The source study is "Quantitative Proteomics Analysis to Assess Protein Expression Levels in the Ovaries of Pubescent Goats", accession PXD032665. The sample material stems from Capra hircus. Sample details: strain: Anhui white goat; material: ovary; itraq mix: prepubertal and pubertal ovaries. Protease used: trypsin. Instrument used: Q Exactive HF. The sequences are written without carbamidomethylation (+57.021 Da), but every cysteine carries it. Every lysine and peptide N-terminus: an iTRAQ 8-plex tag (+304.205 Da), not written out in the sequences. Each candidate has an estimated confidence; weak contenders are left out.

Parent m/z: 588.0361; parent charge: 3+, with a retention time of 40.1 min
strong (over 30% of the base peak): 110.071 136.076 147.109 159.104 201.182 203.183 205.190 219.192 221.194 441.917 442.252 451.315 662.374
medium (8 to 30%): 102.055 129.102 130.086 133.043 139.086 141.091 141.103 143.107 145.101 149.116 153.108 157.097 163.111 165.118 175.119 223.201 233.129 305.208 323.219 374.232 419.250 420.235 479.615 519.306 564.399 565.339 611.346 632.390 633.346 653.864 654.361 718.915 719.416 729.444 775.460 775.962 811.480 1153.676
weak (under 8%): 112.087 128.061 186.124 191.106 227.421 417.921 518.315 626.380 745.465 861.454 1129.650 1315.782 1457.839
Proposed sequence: DVLLARPELK
Confidence: 90%
Other contenders: none found
Mods: only the fixed ones
Monoisotopic mass: 1761.0974 Da
Precursor mass error: -6.2 ppm
Intensity explained: 13%
Order not shown by the fragments: A5-E8
Identified fragments:
mz,ion
451.32,y1
420.24,b1
305.21,whole tag
564.40,y2
102.06,imm E
632.39,b3
519.31,b2
745.47,b4
112.09,imm R-NH3